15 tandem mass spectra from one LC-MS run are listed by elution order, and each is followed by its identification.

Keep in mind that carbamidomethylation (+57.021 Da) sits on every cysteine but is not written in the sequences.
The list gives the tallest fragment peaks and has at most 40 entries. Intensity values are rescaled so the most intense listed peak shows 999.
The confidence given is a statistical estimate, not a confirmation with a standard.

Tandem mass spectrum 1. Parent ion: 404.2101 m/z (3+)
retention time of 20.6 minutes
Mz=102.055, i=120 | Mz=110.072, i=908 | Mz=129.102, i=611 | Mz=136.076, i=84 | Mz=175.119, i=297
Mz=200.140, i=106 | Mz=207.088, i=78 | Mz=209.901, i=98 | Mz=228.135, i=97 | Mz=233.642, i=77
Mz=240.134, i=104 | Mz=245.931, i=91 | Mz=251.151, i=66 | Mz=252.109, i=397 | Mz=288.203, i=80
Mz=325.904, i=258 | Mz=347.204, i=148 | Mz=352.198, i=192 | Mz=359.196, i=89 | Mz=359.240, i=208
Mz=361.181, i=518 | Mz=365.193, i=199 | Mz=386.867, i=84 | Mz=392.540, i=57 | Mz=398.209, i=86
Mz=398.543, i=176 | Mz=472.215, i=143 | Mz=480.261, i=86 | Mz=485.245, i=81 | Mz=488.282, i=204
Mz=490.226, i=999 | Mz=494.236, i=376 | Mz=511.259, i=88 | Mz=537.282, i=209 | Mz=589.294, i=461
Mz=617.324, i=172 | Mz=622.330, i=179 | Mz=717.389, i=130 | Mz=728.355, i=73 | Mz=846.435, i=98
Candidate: HNLEKVEGER
Match confidence: 99%
Could also be: none found
Molecular formula: C50H83N17O18 | Calculated monoisotopic mass: 1209.6102 Da | Explained intensity: 67% | Bonds covered: 8 of 9 | From protein: Rho-associated protein kinase 1 (ROCK1, Q13464) | Taxon: Homo sapiens | Neutral mass: 1209.608 Da
Peak annotations: 102.055 [imm. E], 110.072 [imm. H], 175.119 [y1], 200.140 [int(NL-CO)], 228.135 [int(NL)], 252.109 [b2], 352.198 [b6-H2O^2], 359.196 [y6^2], 361.181 [y3], 365.193 [b3], 398.209 [p-H2O^3], 472.215 [y4-H2O], 480.261 [y8^2], 490.226 [y4], 494.236 [b4], 537.282 [y9^2], 589.294 [y5], 622.330 [b5], 717.389 [y6], 846.435 [y7]

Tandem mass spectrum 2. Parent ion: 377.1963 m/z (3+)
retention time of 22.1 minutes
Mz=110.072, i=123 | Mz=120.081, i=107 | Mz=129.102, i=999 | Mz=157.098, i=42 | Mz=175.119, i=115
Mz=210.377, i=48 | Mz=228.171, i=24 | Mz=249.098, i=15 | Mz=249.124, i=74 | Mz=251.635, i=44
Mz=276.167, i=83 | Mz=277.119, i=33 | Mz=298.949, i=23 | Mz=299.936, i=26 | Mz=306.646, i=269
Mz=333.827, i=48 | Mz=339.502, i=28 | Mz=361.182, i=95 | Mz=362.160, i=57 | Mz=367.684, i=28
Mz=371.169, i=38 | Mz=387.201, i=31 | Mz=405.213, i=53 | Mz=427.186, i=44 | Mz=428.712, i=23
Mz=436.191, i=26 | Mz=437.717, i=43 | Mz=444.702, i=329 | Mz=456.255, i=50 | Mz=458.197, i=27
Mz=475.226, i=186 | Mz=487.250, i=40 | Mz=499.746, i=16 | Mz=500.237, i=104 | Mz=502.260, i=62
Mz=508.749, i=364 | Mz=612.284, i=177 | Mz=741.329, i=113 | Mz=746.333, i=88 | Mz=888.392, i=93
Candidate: IKFEHNGER
Match confidence: 99%
Could also be: none found
Molecular formula: C49H76N16O15 | Calculated monoisotopic mass: 1128.5676 Da | Explained intensity: 59% | Bonds covered: 7 of 8 | From protein: Mitogen-activated protein kinase kinase kinase 3 (MAP3K3, Q99759) | Taxon: Homo sapiens | Neutral mass: 1128.567 Da
Peak annotations: 110.072 [imm. H], 120.081 [imm. F], 175.119 [y1], 249.124 [int(FE-CO)], 277.119 [int(FE)], 306.646 [y5^2], 339.502 [y8^3], 361.182 [y3], 362.160 [y6-H2O^2], 371.169 [y6^2], 387.201 [int(KFE-H2O)], 405.213 [int(KFE)], 436.191 [y7-NH3^2], 444.702 [y7^2], 458.197 [y4-NH3], 475.226 [y4], 499.746 [y8-H2O^2], 500.237 [y8-NH3^2], 508.749 [y8^2], 612.284 [y5], 741.329 [y6], 888.392 [y7]

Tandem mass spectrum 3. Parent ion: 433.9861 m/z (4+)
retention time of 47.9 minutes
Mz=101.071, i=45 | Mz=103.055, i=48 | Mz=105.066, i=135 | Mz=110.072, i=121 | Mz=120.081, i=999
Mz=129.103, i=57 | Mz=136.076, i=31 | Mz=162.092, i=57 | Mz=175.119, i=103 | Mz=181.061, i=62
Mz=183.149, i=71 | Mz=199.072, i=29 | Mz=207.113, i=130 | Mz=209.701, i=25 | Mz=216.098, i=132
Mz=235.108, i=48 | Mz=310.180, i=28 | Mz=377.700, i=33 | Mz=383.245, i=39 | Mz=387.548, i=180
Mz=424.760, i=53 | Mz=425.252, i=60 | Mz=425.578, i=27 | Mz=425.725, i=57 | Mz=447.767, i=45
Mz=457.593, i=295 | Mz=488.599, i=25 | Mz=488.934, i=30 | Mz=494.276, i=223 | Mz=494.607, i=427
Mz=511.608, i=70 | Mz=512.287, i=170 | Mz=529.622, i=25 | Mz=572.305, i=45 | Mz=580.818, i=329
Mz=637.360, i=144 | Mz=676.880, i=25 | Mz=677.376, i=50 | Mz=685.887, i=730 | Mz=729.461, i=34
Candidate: FSQPLHEEIALHRR
Match confidence: 99%
Could also be: none found
Molecular formula: C77H121N25O21 | Calculated monoisotopic mass: 1731.9169 Da | Explained intensity: 69% | Bonds covered: 8 of 13 | From protein: Mitogen-activated protein kinase kinase kinase 6 (MAP3K6, O95382) | Taxon: Homo sapiens | Neutral mass: 1731.915 Da
Peak annotations: 101.071 [imm. Q], 110.072 [imm. H], 120.081 [imm. F], 175.119 [y1], 207.113 [a2], 216.098 [int(SQ)], 235.108 [b2], 383.245 [y6^2], 387.548 [y9^3], 447.767 [y7^2], 457.593 [y11^3], 512.287 [y8^2], 572.305 [y9-NH3^2], 580.818 [y9^2], 637.360 [y10^2], 676.880 [y11-H2O^2], 677.376 [y11-NH3^2], 685.887 [y11^2]

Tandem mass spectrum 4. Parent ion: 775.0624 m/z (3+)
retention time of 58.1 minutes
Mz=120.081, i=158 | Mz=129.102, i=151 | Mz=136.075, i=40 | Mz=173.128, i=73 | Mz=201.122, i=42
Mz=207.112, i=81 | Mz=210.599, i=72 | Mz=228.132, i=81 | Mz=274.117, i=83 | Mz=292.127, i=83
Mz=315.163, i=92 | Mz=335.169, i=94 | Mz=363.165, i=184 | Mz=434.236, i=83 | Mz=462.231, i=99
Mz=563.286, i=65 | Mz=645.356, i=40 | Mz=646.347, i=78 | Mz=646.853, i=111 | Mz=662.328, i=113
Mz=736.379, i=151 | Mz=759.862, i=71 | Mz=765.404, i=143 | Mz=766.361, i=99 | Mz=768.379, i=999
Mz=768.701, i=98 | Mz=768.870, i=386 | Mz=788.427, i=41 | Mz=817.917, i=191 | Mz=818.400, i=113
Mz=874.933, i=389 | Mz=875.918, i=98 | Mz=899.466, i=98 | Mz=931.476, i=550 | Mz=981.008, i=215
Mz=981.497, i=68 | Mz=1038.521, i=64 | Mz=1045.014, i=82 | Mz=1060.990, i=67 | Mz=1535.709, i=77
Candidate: FSGAVLNVPDTSDNSKKQM[Oxidation]LR
Match confidence: 90%
Could also be: none found
Molecular formula: C98H163N29O34S | Calculated monoisotopic mass: 2322.1638 Da | Explained intensity: 65% | Bonds covered: 7 of 20 | From protein: Serine/threonine-protein kinase MRCK beta (CDC42BPB, Q9Y5S2) | Taxon: Homo sapiens | Neutral mass: 2322.165 Da
Peak annotations: 120.081 [imm. F], 207.112 [a2], 228.132 [int(LN)], 274.117 [b3-H2O], 292.127 [b3], 315.163 [int(SGAV)], 335.169 [a4], 363.165 [b4], 434.236 [a5], 462.231 [b5], 662.328 [y11^2], 736.379 [y13-CH4SO^2], 759.862 [y13-NH3^2], 768.379 [y13^2], 788.427 [b8], 817.917 [y14^2], 874.933 [y15^2], 931.476 [y16^2], 981.008 [y17^2]

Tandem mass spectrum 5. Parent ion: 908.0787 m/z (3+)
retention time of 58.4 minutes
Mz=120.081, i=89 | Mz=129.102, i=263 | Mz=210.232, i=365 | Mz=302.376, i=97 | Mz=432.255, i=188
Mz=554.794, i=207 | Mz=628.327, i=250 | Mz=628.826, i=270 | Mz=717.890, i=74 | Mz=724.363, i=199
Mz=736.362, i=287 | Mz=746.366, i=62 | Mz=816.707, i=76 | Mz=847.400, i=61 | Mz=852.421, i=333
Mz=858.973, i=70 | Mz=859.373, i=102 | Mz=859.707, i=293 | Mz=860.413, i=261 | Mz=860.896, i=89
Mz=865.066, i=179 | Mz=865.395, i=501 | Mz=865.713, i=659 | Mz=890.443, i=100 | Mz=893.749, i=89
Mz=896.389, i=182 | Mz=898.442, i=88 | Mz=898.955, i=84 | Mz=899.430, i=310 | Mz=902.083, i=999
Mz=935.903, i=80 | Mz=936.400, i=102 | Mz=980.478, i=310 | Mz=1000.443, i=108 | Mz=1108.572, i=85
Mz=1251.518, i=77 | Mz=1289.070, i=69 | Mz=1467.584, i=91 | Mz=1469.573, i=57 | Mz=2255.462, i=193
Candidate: ESQSEREEFESEFKQQYEREK
Match confidence: 90%
Could also be: none found
Molecular formula: C115H172N32O45 | Calculated monoisotopic mass: 2721.2154 Da | Explained intensity: 56% | Bonds covered: 8 of 20 | From protein: Serine/threonine-protein kinase MRCK alpha (CDC42BPA, Q5VT25) | Taxon: Homo sapiens | Neutral mass: 2721.214 Da
Peak annotations: 120.081 [imm. F], 129.102 [y1-H2O], 432.255 [y3], 554.794 [y8^2], 628.327 [y9^2], 628.826 [y9^2 iso1], 724.363 [y5], 736.362 [y11^2], 852.421 [y6], 865.066 [y20^3], 865.395 [y20^3 iso1], 902.083 [p-H2O^3], 935.903 [b15^2], 936.400 [b15^2 iso1], 980.478 [y7], 1108.572 [y8], 1251.518 [b10], 1467.584 [b12]

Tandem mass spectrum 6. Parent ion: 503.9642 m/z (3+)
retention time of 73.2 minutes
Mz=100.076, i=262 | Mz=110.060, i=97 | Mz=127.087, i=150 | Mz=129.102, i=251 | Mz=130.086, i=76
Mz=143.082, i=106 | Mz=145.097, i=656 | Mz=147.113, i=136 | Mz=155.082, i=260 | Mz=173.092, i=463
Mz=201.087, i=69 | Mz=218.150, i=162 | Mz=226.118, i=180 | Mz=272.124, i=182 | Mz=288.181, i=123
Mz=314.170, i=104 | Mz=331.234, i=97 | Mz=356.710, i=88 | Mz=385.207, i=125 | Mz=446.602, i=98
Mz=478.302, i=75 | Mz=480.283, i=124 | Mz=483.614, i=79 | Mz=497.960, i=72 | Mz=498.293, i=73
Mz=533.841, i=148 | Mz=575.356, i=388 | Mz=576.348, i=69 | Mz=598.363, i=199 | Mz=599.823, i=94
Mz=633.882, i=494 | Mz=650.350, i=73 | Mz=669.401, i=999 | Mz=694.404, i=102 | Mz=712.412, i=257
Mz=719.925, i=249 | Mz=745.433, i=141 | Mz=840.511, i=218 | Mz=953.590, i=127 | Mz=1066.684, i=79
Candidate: ATAAELLKHPFLAK
Match confidence: 99%
Could also be: none found
Molecular formula: C71H116N18O18 | Calculated monoisotopic mass: 1508.8715 Da | Explained intensity: 86% | Bonds covered: 13 of 13 | From protein: Serine/threonine-protein kinase PAK 4 (PAK4, O96013) | Taxon: Homo sapiens | Neutral mass: 1508.871 Da
Peak annotations: 129.102 [y1-H2O], 130.086 [y1-NH3], 143.082 [int(AA)], 145.097 [a2], 147.113 [y1], 155.082 [b2-H2O], 173.092 [b2], 201.087 [int(AE)], 218.150 [y2], 226.118 [b3-H2O], 272.124 [int(AAE)], 288.181 [y5^2], 314.170 [int(AEL)], 331.234 [y3], 356.710 [y6^2], 385.207 [int(AAEL)], 446.602 [y12^3], 478.302 [y4], 480.283 [y13^3], 497.960 [p-H2O^3], 498.293 [p-NH3^3], 533.841 [y9^2], 575.356 [y5], 598.363 [y10^2], 633.882 [y11^2], 669.401 [y12^2], 712.412 [y6], 719.925 [y13^2], 840.511 [y7], 953.590 [y8], 1066.684 [y9]

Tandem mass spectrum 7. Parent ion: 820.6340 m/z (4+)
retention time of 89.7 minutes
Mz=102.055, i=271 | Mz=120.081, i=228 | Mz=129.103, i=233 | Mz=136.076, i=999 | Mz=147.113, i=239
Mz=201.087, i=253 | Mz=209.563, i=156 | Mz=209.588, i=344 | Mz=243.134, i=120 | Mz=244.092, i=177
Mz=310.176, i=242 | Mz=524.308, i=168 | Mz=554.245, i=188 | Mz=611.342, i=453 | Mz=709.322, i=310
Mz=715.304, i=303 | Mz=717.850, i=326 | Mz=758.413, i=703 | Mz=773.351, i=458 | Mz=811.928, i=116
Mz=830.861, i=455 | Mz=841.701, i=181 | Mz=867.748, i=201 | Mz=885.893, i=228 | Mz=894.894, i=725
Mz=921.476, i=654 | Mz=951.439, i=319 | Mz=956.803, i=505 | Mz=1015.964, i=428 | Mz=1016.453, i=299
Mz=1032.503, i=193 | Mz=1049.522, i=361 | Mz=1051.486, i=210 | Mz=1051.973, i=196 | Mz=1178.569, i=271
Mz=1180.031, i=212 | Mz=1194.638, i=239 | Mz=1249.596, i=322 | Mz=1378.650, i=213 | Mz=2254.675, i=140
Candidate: ERQDADGQM[Oxidation]KELQDQLEAEQYFSTLYK
Match confidence: 99%
Could also be: none found
Molecular formula: C140H215N37O52S | Calculated monoisotopic mass: 3278.5038 Da | Explained intensity: 79% | Bonds covered: 15 of 26 | From protein: Rho-associated protein kinase 2 (ROCK2, O75116) | Taxon: Homo sapiens | Neutral mass: 3278.507 Da
Peak annotations: 102.055 [a1], 120.081 [imm. F], 129.103 [y1-H2O], 136.076 [imm. Y], 147.113 [y1], 201.087 [int(EA)], 243.134 [int(EL)], 244.092 [int(QD)], 310.176 [y2], 524.308 [y4], 554.245 [b14^3], 611.342 [y5], 709.322 [b12^2], 715.304 [b6], 758.413 [y6], 773.351 [b13^2], 830.861 [b14^2], 885.893 [b15-H2O^2], 894.894 [b15^2], 921.476 [y7], 951.439 [b16^2], 1015.964 [b17^2], 1032.503 [y8-NH3], 1049.522 [y8], 1051.486 [b18^2], 1178.569 [y9], 1180.031 [b20^2], 1249.596 [y10], 1378.650 [y11]

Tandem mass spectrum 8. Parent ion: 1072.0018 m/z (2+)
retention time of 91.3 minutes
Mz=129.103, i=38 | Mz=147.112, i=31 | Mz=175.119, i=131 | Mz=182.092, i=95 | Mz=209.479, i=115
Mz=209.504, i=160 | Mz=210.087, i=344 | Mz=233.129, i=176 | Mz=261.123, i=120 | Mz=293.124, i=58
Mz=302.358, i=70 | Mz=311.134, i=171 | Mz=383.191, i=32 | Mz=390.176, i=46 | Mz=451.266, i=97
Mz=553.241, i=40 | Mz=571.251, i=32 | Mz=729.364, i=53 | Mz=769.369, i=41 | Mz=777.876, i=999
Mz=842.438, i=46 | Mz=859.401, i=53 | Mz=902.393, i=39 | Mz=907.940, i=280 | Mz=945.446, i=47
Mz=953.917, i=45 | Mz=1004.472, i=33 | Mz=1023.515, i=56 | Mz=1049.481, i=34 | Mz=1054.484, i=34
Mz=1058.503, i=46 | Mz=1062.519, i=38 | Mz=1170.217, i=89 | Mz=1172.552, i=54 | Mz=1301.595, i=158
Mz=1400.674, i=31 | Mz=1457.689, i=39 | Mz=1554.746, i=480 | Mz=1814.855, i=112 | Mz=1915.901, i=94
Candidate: [Acetyl]-GQTPYPGVENSEIYDYLR
Match confidence: 99%
Could also be: none found
Molecular formula: C96H139N23O33 | Calculated monoisotopic mass: 2141.9906 Da | Explained intensity: 77% | Bonds covered: 13 of 17 | From protein: Tyrosine-protein kinase receptor UFO (AXL, P30530) | Taxon: Homo sapiens | Neutral mass: 2141.989 Da
Peak annotations: 175.119 [y1], 210.087 [b2-H2O], 233.129 [int(PY-CO)], 261.123 [int(PY)], 311.134 [b3-H2O], 383.191 [int(PGVE)], 451.266 [y3], 571.251 [b5-H2O], 729.364 [y5], 769.369 [y13-NH3^2], 777.876 [y13^2], 842.438 [y6], 859.401 [y14^2], 907.940 [y15^2], 1058.503 [y8], 1172.552 [y9], 1301.595 [y10], 1400.674 [y11], 1457.689 [y12], 1554.746 [y13], 1814.855 [y15], 1915.901 [y16]

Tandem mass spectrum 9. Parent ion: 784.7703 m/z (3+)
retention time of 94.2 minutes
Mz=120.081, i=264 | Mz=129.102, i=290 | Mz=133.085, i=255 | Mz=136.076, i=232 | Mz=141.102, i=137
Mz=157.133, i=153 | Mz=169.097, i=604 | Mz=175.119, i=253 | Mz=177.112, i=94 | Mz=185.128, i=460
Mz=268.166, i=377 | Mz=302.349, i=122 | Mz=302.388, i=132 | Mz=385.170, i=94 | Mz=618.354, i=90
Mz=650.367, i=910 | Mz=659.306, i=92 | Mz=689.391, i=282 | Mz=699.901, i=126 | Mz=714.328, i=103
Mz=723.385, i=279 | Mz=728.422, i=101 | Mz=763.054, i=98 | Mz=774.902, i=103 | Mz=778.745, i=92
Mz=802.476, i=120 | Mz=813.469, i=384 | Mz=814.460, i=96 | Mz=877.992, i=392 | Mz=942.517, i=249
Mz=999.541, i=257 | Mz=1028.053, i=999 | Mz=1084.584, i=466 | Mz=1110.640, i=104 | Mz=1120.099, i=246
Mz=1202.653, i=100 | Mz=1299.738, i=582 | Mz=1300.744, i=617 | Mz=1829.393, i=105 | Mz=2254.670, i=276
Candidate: IALGNEEGLFVVHVTKDEIIR
Match confidence: 99%
Could also be: none found
Molecular formula: C106H174N28O32 | Calculated monoisotopic mass: 2351.2849 Da | Explained intensity: 40% | Bonds covered: 10 of 20 | From protein: Serine/threonine-protein kinase MRCK alpha (CDC42BPA, Q5VT25) | Taxon: Homo sapiens | Neutral mass: 2351.289 Da
Peak annotations: 120.081 [imm. F], 157.133 [a2], 175.119 [y1], 185.128 [b2], 728.422 [y12^2], 813.469 [y14^2], 877.992 [y15^2], 942.517 [y16^2], 999.541 [y17^2], 1028.053 [y18^2], 1084.584 [y19^2], 1110.640 [y9], 1120.099 [y20^2]

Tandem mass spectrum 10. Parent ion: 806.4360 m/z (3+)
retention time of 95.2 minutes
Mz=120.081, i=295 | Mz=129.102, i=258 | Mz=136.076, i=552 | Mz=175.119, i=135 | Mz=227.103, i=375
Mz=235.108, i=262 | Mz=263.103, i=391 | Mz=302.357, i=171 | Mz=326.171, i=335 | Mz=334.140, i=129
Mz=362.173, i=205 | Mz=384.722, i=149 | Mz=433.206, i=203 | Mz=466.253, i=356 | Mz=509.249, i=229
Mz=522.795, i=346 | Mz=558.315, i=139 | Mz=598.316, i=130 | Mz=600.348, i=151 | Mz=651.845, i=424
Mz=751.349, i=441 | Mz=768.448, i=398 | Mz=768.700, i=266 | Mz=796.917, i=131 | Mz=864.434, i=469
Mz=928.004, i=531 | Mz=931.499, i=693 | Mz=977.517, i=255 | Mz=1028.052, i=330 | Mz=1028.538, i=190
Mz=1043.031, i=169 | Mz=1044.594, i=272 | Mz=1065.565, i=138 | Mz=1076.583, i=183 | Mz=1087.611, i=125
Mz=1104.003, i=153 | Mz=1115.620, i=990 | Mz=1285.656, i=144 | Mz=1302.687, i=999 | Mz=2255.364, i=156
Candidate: RSVVGTPAYLAPEVLLNQGYNR
Match confidence: 99%
Could also be: none found
Molecular formula: C108H173N31O32 | Calculated monoisotopic mass: 2416.2863 Da | Explained intensity: 66% | Bonds covered: 11 of 21 | From protein: Serine/threonine-protein kinase D2 (PRKD2, Q9BZL6) | Taxon: Homo sapiens | Neutral mass: 2416.286 Da
Peak annotations: 136.076 [imm. Y], 175.119 [y1], 227.103 [int(PE)], 235.108 [int(AY)], 326.171 [int(PEV)], 384.722 [b8^2], 433.206 [int(TPAY)], 466.253 [b9^2], 509.249 [y4], 522.795 [b10^2], 558.315 [b11^2], 600.348 [b6], 651.845 [y11^2], 751.349 [y6], 864.434 [y7], 931.499 [b9], 977.517 [y8], 1044.594 [b10], 1076.583 [y9], 1115.620 [b11], 1285.656 [y11-NH3], 1302.687 [y11]

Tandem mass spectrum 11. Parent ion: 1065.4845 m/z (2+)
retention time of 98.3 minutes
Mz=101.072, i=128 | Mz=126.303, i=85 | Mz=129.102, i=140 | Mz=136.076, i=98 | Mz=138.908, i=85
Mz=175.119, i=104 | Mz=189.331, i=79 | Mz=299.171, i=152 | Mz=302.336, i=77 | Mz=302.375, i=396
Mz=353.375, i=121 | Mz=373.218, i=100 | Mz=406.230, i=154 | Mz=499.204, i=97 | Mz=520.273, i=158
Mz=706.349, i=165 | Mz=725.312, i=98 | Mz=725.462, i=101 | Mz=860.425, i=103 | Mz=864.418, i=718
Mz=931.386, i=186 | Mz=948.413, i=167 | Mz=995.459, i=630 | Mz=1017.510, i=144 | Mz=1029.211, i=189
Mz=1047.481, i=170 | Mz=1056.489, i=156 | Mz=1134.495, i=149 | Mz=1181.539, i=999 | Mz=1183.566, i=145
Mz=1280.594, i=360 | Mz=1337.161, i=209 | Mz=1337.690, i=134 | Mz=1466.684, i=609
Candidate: LGQGCFGEVWMGTWNGTTK selected as M+1
Match confidence: 90%
Could also be: none found
Molecular formula: C94H137N25O28S2 | Calculated monoisotopic mass: 2127.9506 Da | Explained intensity: 65% | Bonds covered: 9 of 18 | From protein: Tyrosine-protein kinase Yes (YES1, P07947) | Taxon: Homo sapiens | Neutral mass: 2128.954 Da (M+1 peak)
Peak annotations: 101.072 [imm. Q], 129.102 [y1-H2O], 299.171 [b3], 406.230 [y4], 499.204 [b5-NH3], 520.273 [y5], 706.349 [y6], 864.418 [y8], 931.386 [b9-NH3], 948.413 [b9], 995.459 [y9], 1134.495 [b10], 1181.539 [y10], 1280.594 [y11], 1466.684 [y13]

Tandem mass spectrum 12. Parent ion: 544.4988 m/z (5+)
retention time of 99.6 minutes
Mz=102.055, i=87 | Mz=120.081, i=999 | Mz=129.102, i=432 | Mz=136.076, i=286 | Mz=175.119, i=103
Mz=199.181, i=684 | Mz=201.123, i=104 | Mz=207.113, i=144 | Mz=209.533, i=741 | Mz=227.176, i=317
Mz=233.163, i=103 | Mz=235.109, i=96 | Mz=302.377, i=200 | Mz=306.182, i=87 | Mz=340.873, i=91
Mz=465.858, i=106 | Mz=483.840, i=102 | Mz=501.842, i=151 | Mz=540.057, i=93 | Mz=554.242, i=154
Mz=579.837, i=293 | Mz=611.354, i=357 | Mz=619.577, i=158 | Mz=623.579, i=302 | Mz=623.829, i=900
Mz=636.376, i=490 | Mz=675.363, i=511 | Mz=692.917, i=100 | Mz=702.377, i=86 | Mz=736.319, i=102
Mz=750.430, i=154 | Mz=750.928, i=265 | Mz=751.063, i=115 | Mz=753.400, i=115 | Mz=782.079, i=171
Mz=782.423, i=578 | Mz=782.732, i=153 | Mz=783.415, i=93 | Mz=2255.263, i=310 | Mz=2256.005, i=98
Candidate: ILFSSREEQQDILSKFGKPELPR selected as M+1
Match confidence: 90%
Could also be: none found
Molecular formula: C122H197N33O37 | Calculated monoisotopic mass: 2716.4548 Da | Explained intensity: 39% | Bonds covered: 8 of 22 | From protein: Cyclin-G-associated kinase (GAK, O14976) | Taxon: Homo sapiens | Neutral mass: 2717.458 Da (M+1 peak)
Peak annotations: 102.055 [imm. E], 120.081 [imm. F], 175.119 [y1], 199.181 [a2], 227.176 [b2], 306.182 [y5^2], 579.837 [y10^2], 611.354 [y5], 636.376 [y11^2], 692.917 [y12^2], 750.430 [y13^2], 750.928 [y13^2 iso1], 782.079 [y20^3]

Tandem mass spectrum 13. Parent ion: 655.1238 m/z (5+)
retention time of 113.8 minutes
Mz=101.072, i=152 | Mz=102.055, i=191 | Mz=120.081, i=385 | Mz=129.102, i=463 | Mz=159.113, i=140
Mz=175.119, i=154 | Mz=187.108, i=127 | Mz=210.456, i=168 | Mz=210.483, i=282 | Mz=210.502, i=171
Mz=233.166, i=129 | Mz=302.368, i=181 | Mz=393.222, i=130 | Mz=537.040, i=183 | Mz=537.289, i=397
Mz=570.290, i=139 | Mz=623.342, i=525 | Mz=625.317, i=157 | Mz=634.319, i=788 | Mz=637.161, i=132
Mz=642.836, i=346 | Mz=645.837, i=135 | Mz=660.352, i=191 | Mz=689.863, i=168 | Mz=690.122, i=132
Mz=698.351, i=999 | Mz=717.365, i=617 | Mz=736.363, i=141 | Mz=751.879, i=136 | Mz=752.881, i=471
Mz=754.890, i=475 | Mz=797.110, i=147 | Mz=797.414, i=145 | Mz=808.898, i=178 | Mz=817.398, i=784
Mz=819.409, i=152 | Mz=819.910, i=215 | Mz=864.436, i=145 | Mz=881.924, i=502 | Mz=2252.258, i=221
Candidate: KQVTESSHLEQQLEEANAVRQELDDAFR selected as M+1
Match confidence: 90%
Could also be: none found
Molecular formula: C137H220N42O51 | Calculated monoisotopic mass: 3269.5913 Da | Explained intensity: 57% | Bonds covered: 10 of 27 | From protein: Serine/threonine-protein kinase MRCK alpha (CDC42BPA, Q5VT25) | Taxon: Homo sapiens | Neutral mass: 3270.583 Da (M+1 peak)
Peak annotations: 101.072 [imm. Q], 102.055 [imm. E], 120.081 [b2-H2O^2], 175.119 [y1], 393.222 [y3], 570.290 [b10^2], 625.317 [b11-H2O^2], 634.319 [b11^2], 698.351 [b12^2], 717.365 [y12^2], 736.363 [y6], 752.881 [y13^2], 754.890 [b13^2], 817.398 [y14^2], 819.409 [b14^2], 819.910 [b14^2 iso1], 881.924 [y15^2]

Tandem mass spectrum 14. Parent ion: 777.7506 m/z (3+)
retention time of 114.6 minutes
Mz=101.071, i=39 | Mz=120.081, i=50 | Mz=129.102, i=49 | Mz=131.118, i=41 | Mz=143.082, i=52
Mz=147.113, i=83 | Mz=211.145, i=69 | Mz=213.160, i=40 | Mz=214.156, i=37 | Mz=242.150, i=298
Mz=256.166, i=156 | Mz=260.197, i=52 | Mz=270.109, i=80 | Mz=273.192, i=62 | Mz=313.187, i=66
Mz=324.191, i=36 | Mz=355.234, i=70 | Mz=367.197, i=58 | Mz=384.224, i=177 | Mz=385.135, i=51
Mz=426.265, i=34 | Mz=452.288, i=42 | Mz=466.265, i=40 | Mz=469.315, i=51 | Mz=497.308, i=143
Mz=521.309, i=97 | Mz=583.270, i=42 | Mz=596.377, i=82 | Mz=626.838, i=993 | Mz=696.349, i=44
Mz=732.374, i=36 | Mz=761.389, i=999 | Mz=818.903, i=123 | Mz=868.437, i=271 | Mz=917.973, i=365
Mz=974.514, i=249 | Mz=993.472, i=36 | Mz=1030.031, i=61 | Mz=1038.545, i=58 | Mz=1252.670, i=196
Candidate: AALQLVVDPGDPRSYLDNFIK
Match confidence: 99%
Could also be: none found
Molecular formula: C106H167N27O32 | Calculated monoisotopic mass: 2330.2270 Da | Explained intensity: 91% | Bonds covered: 11 of 20 | From protein: Serine/threonine-protein kinase PAK 4 (PAK4, O96013) | Taxon: Homo sapiens | Neutral mass: 2330.230 Da
Peak annotations: 101.071 [imm. Q], 120.081 [imm. F], 129.102 [y1-H2O], 143.082 [b2], 147.113 [y1], 213.160 [int(LV)], 214.156 [int(LQ-CO)], 242.150 [int(LQ)], 256.166 [b3], 260.197 [y2], 270.109 [int(DPG)], 313.187 [int(ALQ)], 355.234 [int(LQL)], 367.197 [b4-NH3], 384.224 [b4], 385.135 [int(DPGD)], 469.315 [a5], 497.308 [b5], 521.309 [y4], 596.377 [b6], 626.838 [y10^2], 761.389 [y13^2], 818.903 [y14^2], 868.437 [y15^2], 917.973 [y16^2], 974.514 [y17^2], 1030.031 [y18-NH3^2], 1038.545 [y18^2], 1252.670 [y10]

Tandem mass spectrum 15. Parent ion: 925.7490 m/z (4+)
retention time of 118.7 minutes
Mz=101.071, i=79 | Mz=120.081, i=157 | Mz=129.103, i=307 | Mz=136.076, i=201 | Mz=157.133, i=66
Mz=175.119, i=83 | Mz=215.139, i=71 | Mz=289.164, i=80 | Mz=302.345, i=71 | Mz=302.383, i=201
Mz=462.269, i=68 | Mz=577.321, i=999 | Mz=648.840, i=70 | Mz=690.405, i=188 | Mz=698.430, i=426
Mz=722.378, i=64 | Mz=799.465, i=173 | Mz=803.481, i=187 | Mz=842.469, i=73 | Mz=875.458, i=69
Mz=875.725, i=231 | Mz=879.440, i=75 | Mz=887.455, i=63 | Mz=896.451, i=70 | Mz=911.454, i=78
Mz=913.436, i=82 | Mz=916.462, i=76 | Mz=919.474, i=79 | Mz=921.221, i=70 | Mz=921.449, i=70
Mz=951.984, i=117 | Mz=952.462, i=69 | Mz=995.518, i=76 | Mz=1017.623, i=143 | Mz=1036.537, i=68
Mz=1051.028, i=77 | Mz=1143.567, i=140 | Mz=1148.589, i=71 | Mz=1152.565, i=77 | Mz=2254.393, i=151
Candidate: LPNGRDTPALFNFTTQELSSNPPLATILIPPHAR selected as M+1
Match confidence: 90%
Could also be: none found
Molecular formula: C167H264N46O49 | Calculated monoisotopic mass: 3697.9580 Da | Explained intensity: 55% | Bonds covered: 11 of 33 | From protein: Glycogen synthase kinase-3 beta (GSK3B, P49841) | Taxon: Homo sapiens | Neutral mass: 3698.967 Da (M+1 peak)
Peak annotations: 101.071 [imm. Q], 120.081 [imm. F], 175.119 [y1], 215.139 [int(TI)], 289.164 [y5^2], 577.321 [y5], 648.840 [b12^2], 690.405 [y6], 698.430 [y13^2], 722.378 [b13^2], 803.481 [y7], 842.469 [y16^2], 887.455 [b16^2], 951.984 [b17^2], 1017.623 [y9], 1143.567 [b21-H2O^2], 1152.565 [b21^2]

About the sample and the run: Species sampled: Homo sapiens. The sample: material: cultured breast cancer cells. Protein digestion was performed with trypsin. Fragmented using HCD.